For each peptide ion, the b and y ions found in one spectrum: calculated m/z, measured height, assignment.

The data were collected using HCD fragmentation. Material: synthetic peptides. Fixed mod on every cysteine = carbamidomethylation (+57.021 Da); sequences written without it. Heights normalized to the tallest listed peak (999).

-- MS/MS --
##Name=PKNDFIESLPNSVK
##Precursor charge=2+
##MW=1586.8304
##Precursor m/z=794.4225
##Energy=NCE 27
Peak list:
147.113   220 [y1+]
246.181   100 [y2+]
333.213   90 [y3+]
340.198   420 [b3+]
455.225   270 [b4+]
544.309   999 [y5+]
602.293   210 [b5+]
657.393   120 [y6+]
671.836   140 [b12++]
715.377   280 [b6+]
744.425   240 [y7+]
745.896   200 [y13++]
844.420   200 [b7+]
873.468   490 [y8+]
931.452   220 [b8+]
986.552   300 [y9+]
1044.536   859 [b9+]
1133.620   280 [y10+]
1248.647   599 [y11+]
1342.664   60 [b12+]
1441.732   60 [b13+]

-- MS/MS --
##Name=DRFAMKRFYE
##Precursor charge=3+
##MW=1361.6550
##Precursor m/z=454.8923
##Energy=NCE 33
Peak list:
148.060   999 [y1+]
272.135   222 [b2+]
311.124   133 [y2+]
371.698   44 [y5++]
419.204   377 [b3+]
437.218   44 [y6++]
453.242   710 [b7++]
490.241   777 [b4+]
526.777   266 [b8++]
546.271   67 [y8++]
608.308   355 [b9++]
614.293   311 [y4+]
621.281   200 [b5+]
742.388   422 [y5+]
749.376   67 [b6+]
873.429   67 [y6+]
944.466   44 [y7+]

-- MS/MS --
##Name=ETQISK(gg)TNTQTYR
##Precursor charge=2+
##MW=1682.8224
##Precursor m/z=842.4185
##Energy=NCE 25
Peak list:
175.119   120 [y1+]
338.182   100 [y2+]
359.156   360 [b3+]
439.230   180 [y3+]
472.240   160 [b4+]
559.272   80 [b5+]
567.289   70 [y4+]
606.802   120 [y9++]
663.344   70 [y10++]
668.336   150 [y5+]
727.373   240 [y11++]
777.897   100 [y12++]
782.379   260 [y6+]
801.410   120 [b6+]
883.427   629 [y7+]
1125.565   270 [y8+]
1212.597   999 [y9+]
1325.681   260 [y10+]

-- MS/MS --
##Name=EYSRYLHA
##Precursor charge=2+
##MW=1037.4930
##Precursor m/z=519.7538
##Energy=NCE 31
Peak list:
227.114   509 [y2+]
455.233   80 [y7++]
475.230   210 [b7++]
536.246   130 [b4+]
699.310   320 [b5+]
746.394   200 [y6+]
812.394   999 [b6+]
909.458   50 [y7+]

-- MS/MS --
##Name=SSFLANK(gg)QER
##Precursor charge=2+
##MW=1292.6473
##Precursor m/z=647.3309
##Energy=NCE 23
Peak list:
175.071   40 [b2+]
175.119   140 [y1+]
304.162   70 [y2+]
322.140   410 [b3+]
394.704   10 [y5++]
430.223   40 [y6++]
432.220   180 [y3+]
435.224   260 [b4+]
486.765   290 [y7++]
506.261   190 [b5+]
560.299   649 [y8++]
603.815   90 [y9++]
620.304   50 [b6+]
674.358   200 [y4+]
788.401   679 [y5+]
859.438   999 [y6+]
862.442   90 [b7+]
972.522   310 [y7+]
990.500   40 [b8+]
1119.543   110 [b9+]